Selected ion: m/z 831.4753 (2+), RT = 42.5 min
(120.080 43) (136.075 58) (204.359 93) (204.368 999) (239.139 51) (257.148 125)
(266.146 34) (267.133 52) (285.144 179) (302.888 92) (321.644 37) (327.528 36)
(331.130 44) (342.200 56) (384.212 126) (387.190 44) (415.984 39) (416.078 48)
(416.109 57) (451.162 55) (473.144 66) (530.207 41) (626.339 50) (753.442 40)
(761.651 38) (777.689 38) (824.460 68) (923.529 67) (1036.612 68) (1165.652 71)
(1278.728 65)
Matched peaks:
- 257.148: a2
- 267.133: b2-H2O
- 285.144: b2
- 342.200: int. VLE
- 384.212: b3
- 626.339: b5
- 824.460: y7
- 923.529: y8
- 1036.612: y9
- 1165.652: y10
- 1278.728: y11
Proposed peptide: (+42.01)-EIVLELVAQVLEHK
Confidence in the match: 35%
Alternative assignments: another sequence or form [65%]

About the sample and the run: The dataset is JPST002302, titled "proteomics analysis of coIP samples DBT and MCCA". Biological source: Mus musculus. Recorded for this sample: treatment: anti-MCCA antibody pull-down. The protease used was trypsin. Acquired on Q Exactive with HCD.